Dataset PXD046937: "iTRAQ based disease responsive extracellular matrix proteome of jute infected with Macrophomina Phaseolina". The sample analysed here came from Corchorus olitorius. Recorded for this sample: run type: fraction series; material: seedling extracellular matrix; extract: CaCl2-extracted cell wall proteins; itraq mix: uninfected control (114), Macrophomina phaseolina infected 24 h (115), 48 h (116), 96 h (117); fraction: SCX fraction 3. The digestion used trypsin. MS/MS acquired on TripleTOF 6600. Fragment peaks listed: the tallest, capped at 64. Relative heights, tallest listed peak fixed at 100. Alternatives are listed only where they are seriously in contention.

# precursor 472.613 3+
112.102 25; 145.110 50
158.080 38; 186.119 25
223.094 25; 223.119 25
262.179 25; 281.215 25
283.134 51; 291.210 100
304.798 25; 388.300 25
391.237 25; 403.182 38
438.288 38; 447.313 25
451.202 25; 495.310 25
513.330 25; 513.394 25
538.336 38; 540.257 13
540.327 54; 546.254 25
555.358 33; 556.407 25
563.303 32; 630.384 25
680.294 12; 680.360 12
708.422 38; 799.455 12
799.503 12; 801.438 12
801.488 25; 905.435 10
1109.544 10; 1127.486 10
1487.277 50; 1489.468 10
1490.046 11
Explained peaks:
438.29 y2 +FK(itraq4)
495.31 y3 +G
540.33 b4
708.42 b6 +PA
145.11 whole tag
First choice: (itraq4)-LPGQPANVGFK(itraq4) (prob. 99%)
Modifications: an iTRAQ 4-plex tag on the N-terminus and an iTRAQ 4-plex tag on K11
Molecular formula: C60[13C]6H106N16[15N]2O16
Intensity explained: 18%
Protein: Carboxypeptidase (COLO4_23040, A0A1R3IIM8)
Location: 162-172
Observed mass: 1414.817 Da
Residues the ladder does not order: L1-Q4, P5-A6, N7-V8, F10-K11